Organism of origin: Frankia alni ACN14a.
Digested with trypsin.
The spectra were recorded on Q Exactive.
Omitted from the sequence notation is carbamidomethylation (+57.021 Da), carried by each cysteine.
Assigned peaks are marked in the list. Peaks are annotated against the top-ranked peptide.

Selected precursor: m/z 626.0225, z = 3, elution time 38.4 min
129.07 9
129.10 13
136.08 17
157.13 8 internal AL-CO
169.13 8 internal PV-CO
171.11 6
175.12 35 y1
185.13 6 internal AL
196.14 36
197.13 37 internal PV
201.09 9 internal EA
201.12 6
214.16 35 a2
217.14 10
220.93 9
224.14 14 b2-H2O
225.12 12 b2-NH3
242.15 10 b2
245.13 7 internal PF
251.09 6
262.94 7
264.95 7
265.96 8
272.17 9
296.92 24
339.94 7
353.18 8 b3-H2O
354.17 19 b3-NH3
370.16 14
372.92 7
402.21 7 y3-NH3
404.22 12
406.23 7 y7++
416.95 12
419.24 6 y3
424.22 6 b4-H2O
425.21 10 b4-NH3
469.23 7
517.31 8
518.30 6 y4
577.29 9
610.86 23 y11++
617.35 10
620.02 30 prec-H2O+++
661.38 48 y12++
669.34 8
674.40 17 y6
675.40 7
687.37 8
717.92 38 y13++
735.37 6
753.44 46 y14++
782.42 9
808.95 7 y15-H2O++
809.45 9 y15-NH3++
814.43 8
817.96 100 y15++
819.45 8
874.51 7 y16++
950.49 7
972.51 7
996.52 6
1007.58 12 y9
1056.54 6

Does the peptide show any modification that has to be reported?
None.

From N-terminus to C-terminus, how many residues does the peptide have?
The peptide has 17 residues.

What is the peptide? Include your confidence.
QIEALTGRPVHGVVPFR
Probability: 99%